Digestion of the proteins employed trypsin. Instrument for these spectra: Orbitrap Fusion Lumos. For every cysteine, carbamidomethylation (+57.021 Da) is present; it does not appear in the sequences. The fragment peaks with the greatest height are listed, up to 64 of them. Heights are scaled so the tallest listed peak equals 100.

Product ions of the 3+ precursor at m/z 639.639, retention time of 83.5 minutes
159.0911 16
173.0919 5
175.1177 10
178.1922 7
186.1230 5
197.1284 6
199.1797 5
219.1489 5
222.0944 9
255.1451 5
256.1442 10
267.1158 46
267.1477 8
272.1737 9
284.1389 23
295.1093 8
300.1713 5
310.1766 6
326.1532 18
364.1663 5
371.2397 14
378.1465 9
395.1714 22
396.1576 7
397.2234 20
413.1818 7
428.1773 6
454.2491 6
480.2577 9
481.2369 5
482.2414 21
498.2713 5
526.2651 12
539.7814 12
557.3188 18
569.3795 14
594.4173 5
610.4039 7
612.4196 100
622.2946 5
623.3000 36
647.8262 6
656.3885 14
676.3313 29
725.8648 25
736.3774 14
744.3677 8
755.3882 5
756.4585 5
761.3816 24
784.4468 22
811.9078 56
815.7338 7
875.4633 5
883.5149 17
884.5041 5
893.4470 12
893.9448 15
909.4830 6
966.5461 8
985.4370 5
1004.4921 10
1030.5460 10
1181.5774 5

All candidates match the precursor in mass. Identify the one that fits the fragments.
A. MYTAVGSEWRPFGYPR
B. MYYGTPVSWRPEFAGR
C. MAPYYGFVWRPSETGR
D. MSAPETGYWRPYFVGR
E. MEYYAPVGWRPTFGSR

Option A: MYTAVGSEWRPFGYPR. Series b and y, matched ions: 12 for A, 5 for B, 2 for C, 2 for D and 2 for E.

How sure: 0.99
Identified fragments:
159.0911  immonium W
175.1177  y1+
255.1451  y2-NH3+
267.1158  a2+
272.1737  y2+
295.1093  b2+
378.1465  b3-H2O+
396.1576  b3+
539.7814  y8++
622.2946  y5-NH3+
647.8262  y10++
676.3313  y11++
725.8648  y12++
736.3774  y6+
761.3816  y13++
811.9078  y14++
875.4633  y7-NH3+
893.4470  y15++
893.9448  y15++ iso1